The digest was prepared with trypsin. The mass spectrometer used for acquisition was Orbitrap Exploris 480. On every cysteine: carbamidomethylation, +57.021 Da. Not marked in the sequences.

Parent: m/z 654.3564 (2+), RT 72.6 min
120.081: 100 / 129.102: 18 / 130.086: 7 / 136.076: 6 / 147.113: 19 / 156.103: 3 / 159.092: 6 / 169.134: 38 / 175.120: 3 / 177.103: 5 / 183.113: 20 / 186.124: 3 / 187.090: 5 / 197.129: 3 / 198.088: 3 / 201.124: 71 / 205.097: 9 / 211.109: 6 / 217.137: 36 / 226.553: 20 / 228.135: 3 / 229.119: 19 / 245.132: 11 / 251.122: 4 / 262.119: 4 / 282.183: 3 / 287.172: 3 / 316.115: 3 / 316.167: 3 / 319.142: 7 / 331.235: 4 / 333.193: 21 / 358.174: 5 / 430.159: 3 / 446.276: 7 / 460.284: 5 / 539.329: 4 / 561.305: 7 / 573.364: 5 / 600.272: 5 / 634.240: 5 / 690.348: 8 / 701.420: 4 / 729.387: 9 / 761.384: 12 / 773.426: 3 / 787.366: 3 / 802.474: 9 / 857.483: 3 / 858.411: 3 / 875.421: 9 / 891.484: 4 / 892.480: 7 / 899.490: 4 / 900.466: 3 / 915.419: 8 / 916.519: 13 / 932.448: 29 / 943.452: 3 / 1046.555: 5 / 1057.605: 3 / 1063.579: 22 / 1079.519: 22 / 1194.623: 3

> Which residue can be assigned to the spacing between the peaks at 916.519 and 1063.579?
The separation is 147.060, consistent with phenylalanine (F) at residue mass 147.068.

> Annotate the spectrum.
Imm-F 120.081
a2 217.137
y9 1063.579
y1 147.113
y1-H2O 129.102
y8 916.519
b2 245.132
y7 802.474
y1-NH3 130.086
y4 460.284
y5 573.364
y9-NH3 1046.555
y6 701.420
y8-NH3 899.490
y3 331.235
y10 1194.623

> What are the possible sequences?
* LMFNTQLEAIK [99%]
Probable second peptide in the scan: EVFGNAEDIWK, 2+, precursor 654.32. Ions: b2 229.119, y2 333.193, y3 446.276, y4 561.305, y5 690.348, y6 761.384, y8 932.448, y9 1079.519